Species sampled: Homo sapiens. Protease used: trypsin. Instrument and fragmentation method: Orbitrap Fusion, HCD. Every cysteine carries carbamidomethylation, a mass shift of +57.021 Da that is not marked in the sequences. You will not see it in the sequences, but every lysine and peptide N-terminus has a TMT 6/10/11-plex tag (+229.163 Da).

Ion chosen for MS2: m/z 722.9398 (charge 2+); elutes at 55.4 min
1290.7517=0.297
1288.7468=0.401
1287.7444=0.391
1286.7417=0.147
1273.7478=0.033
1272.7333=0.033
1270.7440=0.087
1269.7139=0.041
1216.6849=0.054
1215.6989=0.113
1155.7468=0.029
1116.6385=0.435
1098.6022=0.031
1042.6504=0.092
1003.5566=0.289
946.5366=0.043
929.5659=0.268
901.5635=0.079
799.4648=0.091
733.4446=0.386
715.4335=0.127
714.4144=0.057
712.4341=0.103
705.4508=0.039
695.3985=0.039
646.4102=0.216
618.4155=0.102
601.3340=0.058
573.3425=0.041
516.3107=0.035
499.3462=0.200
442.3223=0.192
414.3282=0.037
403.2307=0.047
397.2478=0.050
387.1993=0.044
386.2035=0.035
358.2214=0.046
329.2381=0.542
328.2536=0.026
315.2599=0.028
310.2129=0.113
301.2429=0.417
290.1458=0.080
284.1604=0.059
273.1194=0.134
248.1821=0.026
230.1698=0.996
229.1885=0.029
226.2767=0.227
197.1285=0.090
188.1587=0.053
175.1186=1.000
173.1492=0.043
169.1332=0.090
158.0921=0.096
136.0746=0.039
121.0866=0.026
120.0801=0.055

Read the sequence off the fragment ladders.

Taking the precursor at m/z 722.9398 with its charge of 2+, we get a neutral mass of 1443.865 Da.

For the y series, read from the C-terminus and start from water plus a proton (19.018):
y1 175.1186: +156.1008 = R
y2 290.1458: +115.0272 = D
y3 403.2307: +113.0849 = L/I
y4 516.3107: +113.0800 = L/I
y6 712.4341: +196.1234 = tentatively P + V, order unknown
y7 799.4648: +87.0307 = S
y8 946.5366: +147.0718 = F
y9 1003.5566: +57.0200 = G
y10 1116.6385: +113.0819 = L/I
How far from the last y ion to MH+? 328.23 = V with the terminal +229.16

b series, read from the N-terminus, starting from a proton (1.007):
b1 329.2381: +328.2308 = V with the terminal +229.16
b2 442.3223: +113.0842 = L/I
b3 499.3462: +57.0239 = G
b4 646.4102: +147.0640 = F
b5 733.4446: +87.0344 = S
b7 929.5659: +196.1213 = tentatively P + V, order unknown
b8 1042.6504: +113.0845 = L/I
Last b -> MH+ - H2O (whole peptide): 384.21 = unidentified residues

So far the sequence reads VLGFS[gap 196.1213]LLDR, with masses in place of the unread parts. I and L are not distinguished.

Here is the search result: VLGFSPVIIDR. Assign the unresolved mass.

Gap 196.1213 -> PV (196.121)
The peptide's calculated mass is 1443.865 Da.

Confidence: 99%
Peak annotations:
120.08 imm F
158.09 y1-NH3
169.13 int(PV-CO)
175.12 y1
197.13 int(PV)
230.17 whole tag
273.12 y2-NH3
284.16 int(SPV)
290.15 y2
301.24 a1
310.21 int(PVI)
329.24 b1
386.20 y3-NH3
403.23 y3
414.33 a2
442.32 b2
499.35 b3
516.31 y4
618.42 a4
646.41 b4
705.45 a5
712.43 y6
715.43 b5-H2O
733.44 b5
799.46 y7
929.57 b7
946.54 y8
1003.56 y9
1042.65 b8
1116.64 y10